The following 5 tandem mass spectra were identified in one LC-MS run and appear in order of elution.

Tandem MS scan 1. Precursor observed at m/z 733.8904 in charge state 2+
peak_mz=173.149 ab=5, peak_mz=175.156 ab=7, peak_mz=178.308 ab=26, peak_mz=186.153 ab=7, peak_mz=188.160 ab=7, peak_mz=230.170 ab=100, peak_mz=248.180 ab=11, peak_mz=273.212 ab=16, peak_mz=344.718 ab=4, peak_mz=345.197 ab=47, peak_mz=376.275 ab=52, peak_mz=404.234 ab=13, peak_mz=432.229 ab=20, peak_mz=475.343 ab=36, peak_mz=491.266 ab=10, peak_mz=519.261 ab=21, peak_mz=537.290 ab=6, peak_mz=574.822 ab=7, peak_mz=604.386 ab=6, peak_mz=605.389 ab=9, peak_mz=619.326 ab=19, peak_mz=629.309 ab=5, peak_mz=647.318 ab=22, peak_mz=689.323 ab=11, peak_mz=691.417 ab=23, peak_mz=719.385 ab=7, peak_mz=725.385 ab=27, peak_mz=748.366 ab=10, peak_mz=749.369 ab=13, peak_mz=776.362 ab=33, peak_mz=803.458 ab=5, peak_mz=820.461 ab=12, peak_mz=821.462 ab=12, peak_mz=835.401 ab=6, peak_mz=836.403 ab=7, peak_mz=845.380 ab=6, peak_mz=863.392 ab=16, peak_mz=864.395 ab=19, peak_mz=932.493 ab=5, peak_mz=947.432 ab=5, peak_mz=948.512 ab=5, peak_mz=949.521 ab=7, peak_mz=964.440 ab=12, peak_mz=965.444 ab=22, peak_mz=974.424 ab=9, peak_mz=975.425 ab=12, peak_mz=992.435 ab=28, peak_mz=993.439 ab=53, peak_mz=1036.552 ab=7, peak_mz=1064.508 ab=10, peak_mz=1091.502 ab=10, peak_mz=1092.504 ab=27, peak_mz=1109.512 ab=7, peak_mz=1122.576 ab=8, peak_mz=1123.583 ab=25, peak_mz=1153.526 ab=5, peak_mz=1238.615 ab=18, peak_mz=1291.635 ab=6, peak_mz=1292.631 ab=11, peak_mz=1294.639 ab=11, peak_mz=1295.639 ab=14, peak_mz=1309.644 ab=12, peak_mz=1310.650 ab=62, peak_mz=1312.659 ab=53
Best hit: (+229.16)-DSSQESEVK(+229.16) (prob. 0.99)
PTMs: a TMT 6/10/11-plex tag on the N-terminus and a TMT 6/10/11-plex tag on K9
Theoretical neutral mass: 1465.7666 Da
Intensity explained: 49%
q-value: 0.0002
Labelled peaks:
| m/z | ion |
|---|---|
| 230.170 | intact tag |
| 345.197 | b(1) |
| 376.275 | y(1) |
| 404.234 | a(2) |
| 432.229 | b(2) |
| 475.343 | y(2) |
| 491.266 | a(3) |
| 519.261 | b(3) |
| 604.386 | y(3) |
| 619.326 | a(4) |
| 629.309 | b(4)-H2O |
| 647.318 | b(4) |
| 691.417 | y(4) |
| 748.366 | a(5) |
| 776.362 | b(5) |
| 820.461 | y(5) |
| 821.462 | y(5) 13C |
| 835.401 | a(6) |
| 845.380 | b(6)-H2O |
| 863.392 | b(6) |
| 948.512 | y(6) |
| 964.440 | a(7) |
| 974.424 | b(7)-H2O |
| 992.435 | b(7) |
| 1091.502 | b(8) |
| 1122.576 | y(8) |

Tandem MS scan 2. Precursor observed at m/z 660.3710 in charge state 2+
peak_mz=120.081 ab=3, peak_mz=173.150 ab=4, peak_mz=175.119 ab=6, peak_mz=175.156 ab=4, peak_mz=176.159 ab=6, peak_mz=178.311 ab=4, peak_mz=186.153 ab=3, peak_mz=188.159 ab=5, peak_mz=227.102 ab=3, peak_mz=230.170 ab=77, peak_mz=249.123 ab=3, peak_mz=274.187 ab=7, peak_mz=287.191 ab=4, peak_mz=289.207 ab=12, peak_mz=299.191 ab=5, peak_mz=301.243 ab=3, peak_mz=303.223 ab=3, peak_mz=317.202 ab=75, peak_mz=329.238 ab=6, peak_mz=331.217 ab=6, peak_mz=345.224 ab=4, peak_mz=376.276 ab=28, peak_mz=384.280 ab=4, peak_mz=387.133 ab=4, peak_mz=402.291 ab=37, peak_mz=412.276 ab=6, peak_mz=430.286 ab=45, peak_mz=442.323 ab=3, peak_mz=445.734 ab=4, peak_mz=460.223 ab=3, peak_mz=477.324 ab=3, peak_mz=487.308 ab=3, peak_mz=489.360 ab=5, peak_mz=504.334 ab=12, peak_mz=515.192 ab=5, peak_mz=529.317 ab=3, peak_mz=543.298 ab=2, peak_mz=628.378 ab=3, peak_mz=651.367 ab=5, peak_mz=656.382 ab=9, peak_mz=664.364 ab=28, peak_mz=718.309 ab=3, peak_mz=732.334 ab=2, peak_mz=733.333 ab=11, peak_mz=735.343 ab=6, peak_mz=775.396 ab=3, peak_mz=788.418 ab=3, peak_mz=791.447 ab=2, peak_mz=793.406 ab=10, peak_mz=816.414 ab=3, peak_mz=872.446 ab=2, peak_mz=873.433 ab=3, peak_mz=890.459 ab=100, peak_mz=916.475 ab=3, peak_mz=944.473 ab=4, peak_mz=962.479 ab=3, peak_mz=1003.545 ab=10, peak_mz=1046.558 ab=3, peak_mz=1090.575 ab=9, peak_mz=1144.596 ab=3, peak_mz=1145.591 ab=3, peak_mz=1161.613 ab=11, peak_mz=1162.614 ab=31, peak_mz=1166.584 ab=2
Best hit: (+229.16)-SIPEC(+57.02)QK(+229.16) (prob. 0.99)
PTMs: a TMT 6/10/11-plex tag on the N-terminus, carbamidomethylation on C5 and a TMT 6/10/11-plex tag on K7
Theoretical neutral mass: 1318.7321 Da
Intensity explained: 72%
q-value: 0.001
Labelled peaks:
| m/z | ion |
|---|---|
| 227.102 | internal PE |
| 230.170 | intact tag |
| 289.207 | a(1) |
| 317.202 | b(1) |
| 376.276 | y(1) |
| 387.133 | internal PEC(+57.02) |
| 402.291 | a(2) |
| 412.276 | b(2)-H2O |
| 430.286 | b(2) |
| 445.734 | y(5)²⁺ |
| 487.308 | y(2)-NH3 |
| 504.334 | y(2) |
| 515.192 | internal PEC(+57.02)Q |
| 651.367 | precursor-H2O²⁺ |
| 656.382 | b(4) |
| 664.364 | y(3) |
| 775.396 | y(4)-H2O |
| 788.418 | a(5) |
| 793.406 | y(4) |
| 816.414 | b(5) |
| 872.446 | y(5)-H2O |
| 873.433 | y(5)-NH3 |
| 890.459 | y(5) |
| 916.475 | a(6) |
| 944.473 | b(6) |
| 1003.545 | y(6) |

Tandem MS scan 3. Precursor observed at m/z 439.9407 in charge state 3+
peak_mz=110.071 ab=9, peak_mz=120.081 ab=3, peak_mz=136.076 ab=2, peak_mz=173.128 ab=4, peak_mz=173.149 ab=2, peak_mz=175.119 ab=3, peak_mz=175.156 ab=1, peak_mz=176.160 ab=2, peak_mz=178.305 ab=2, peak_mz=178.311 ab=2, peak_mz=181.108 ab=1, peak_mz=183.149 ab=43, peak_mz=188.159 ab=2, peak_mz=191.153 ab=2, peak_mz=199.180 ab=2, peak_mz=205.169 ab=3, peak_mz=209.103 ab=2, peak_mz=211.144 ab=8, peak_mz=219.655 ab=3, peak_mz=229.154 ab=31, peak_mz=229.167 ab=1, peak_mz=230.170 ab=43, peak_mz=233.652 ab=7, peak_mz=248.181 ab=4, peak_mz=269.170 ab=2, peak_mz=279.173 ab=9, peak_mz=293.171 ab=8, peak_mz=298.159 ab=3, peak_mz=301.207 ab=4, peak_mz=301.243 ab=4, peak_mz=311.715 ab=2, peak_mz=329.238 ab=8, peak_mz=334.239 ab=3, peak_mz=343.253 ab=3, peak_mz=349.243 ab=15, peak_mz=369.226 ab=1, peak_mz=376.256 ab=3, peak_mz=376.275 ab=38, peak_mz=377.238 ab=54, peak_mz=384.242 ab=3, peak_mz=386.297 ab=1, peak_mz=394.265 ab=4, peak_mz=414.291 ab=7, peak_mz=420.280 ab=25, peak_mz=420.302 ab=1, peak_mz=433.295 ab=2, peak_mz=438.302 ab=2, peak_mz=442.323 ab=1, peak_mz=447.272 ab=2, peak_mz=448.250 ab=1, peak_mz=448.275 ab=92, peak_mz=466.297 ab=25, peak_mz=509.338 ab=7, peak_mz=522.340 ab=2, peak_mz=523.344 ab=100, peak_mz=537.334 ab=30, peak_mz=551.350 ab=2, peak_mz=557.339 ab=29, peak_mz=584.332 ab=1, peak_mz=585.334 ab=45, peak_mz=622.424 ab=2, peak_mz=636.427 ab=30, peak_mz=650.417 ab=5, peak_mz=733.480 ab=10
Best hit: (+229.16)-FAHPIFK(+229.16) (prob. 0.99)
PTMs: a TMT 6/10/11-plex tag on the N-terminus and a TMT 6/10/11-plex tag on K7
Theoretical neutral mass: 1316.8011 Da
Intensity explained: 72%
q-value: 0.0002
Labelled peaks:
| m/z | ion |
|---|---|
| 110.071 | immonium H |
| 120.081 | immonium F |
| 181.108 | internal AH-CO |
| 183.149 | internal PI-CO |
| 209.103 | internal AH |
| 211.144 | internal PI |
| 230.170 | intact tag |
| 293.171 | b(3)²⁺ |
| 349.243 | a(1) |
| 376.275 | y(1) |
| 377.238 | b(1) |
| 420.280 | a(2) |
| 448.275 | b(2) |
| 523.344 | y(2) |
| 557.339 | a(3) |
| 585.334 | b(3) |
| 636.427 | y(3) |
| 733.480 | y(4) |

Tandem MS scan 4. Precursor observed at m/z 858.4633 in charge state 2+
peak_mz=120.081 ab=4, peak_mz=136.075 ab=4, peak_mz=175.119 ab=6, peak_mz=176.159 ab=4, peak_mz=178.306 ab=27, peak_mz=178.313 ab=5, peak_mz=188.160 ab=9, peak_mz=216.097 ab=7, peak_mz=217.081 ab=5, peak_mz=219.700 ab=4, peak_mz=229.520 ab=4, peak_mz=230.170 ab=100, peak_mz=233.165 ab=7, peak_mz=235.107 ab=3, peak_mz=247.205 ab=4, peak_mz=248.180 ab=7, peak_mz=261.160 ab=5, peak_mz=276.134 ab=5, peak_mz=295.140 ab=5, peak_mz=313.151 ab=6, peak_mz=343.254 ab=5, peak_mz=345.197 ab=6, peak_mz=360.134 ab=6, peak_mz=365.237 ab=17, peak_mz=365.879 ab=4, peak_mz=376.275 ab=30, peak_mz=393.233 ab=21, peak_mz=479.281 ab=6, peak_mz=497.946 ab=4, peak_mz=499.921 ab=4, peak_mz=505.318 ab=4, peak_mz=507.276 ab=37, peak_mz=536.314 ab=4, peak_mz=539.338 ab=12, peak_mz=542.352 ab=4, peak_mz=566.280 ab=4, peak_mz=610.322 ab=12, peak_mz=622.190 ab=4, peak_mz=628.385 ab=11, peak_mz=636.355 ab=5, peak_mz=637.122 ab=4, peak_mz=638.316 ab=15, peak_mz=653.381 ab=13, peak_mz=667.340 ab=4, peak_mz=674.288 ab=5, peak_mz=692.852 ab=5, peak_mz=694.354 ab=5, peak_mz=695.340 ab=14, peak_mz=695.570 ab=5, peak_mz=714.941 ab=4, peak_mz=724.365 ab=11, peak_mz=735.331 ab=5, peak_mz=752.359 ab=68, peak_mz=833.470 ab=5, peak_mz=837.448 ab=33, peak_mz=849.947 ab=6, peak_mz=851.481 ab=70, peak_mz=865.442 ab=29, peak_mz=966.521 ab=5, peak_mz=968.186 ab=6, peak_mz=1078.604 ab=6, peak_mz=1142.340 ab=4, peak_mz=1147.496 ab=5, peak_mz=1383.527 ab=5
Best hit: (+229.16)-YNMGGIPTNYK(+229.16) (prob. 0.99)
PTMs: a TMT 6/10/11-plex tag on the N-terminus and a TMT 6/10/11-plex tag on K11
Theoretical neutral mass: 1714.9118 Da
Intensity explained: 73%
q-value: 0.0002
Labelled peaks:
| m/z | ion |
|---|---|
| 136.075 | immonium Y |
| 216.097 | internal TN |
| 230.170 | intact tag |
| 295.140 | internal PTN-H2O |
| 313.151 | internal PTN |
| 360.134 | internal NMGG |
| 365.237 | a(1) |
| 376.275 | y(1) |
| 393.233 | b(1) |
| 479.281 | a(2) |
| 507.276 | b(2) |
| 539.338 | y(2) |
| 610.322 | a(3) |
| 636.355 | y(3)-NH3 |
| 638.316 | b(3) |
| 653.381 | y(3) |
| 667.340 | a(4) |
| 695.340 | b(4) |
| 724.365 | a(5) |
| 735.331 | b(5)-NH3 |
| 752.359 | b(5) |
| 833.470 | y(5)-H2O |
| 837.448 | a(6) |
| 849.947 | precursor-NH3²⁺ |
| 851.481 | y(5) |
| 865.442 | b(6) |
| 1078.604 | y(8) |

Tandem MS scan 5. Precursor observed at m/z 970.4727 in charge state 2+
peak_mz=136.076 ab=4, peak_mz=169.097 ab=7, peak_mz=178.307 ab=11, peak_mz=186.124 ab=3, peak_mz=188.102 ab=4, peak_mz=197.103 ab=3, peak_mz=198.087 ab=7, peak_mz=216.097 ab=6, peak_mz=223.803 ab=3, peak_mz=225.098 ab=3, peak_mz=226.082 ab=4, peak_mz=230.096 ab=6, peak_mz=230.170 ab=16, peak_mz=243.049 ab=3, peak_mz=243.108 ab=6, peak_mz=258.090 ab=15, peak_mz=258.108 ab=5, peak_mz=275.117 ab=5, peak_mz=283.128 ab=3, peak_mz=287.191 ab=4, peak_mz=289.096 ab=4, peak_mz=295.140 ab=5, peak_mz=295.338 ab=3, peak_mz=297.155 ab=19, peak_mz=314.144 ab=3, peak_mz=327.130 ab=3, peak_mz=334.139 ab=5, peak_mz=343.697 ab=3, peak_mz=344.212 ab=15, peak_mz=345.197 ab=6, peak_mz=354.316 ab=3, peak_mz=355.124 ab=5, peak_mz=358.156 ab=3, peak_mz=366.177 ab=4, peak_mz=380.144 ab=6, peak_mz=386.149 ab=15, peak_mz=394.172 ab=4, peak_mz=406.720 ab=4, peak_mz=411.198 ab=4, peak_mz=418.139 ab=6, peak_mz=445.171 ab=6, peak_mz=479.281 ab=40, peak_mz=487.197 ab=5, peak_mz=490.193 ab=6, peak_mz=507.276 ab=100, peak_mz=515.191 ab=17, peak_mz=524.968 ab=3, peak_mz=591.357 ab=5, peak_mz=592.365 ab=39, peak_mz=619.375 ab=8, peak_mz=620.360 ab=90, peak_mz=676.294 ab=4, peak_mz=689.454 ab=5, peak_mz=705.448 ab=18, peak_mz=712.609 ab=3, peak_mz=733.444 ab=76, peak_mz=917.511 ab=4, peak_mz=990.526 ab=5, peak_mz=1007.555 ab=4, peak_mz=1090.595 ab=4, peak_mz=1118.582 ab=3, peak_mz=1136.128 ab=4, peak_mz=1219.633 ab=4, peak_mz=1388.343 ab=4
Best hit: (+229.16)-GGYILPC(+57.02)QEPAQNTY (prob. 0.99)
PTMs: a TMT 6/10/11-plex tag on the N-terminus and carbamidomethylation on C7
Theoretical neutral mass: 1938.9349 Da
Intensity explained: 79%
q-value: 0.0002
Labelled peaks:
| m/z | ion |
|---|---|
| 136.076 | immonium Y |
| 169.097 | internal PA |
| 188.102 | internal NT-CO |
| 198.087 | internal NT-H2O |
| 216.097 | internal NT |
| 230.096 | internal PC(+57.02)-CO |
| 230.170 | intact tag |
| 243.108 | internal QN |
| 258.090 | internal PC(+57.02) |
| 258.108 | internal QE |
| 283.128 | y(2) |
| 287.191 | b(1) |
| 289.096 | internal C(+57.02)Q |
| 297.155 | internal PAQ |
| 314.144 | internal AQN |
| 344.212 | b(2) |
| 380.144 | y(3)-NH3 |
| 386.149 | internal PC(+57.02)Q |
| 411.198 | internal PAQN |
| 418.139 | internal C(+57.02)QE |
| 479.281 | a(3) |
| 507.276 | b(3) |
| 515.191 | internal PC(+57.02)QE |
| 592.365 | a(4) |
| 620.360 | b(4) |
| 676.294 | y(6)-NH3 |
| 705.448 | a(5) |
| 733.444 | b(5) |
| 990.526 | b(7) |
| 1090.595 | a(8) |
| 1118.582 | b(8) |

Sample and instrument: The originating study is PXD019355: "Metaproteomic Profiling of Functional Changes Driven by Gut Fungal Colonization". Taxonomy: Mus musculus. Recorded for this sample: material: jejunal tissue. Digest: trypsin. How were the spectra acquired? On Orbitrap Fusion Lumos, using HCD.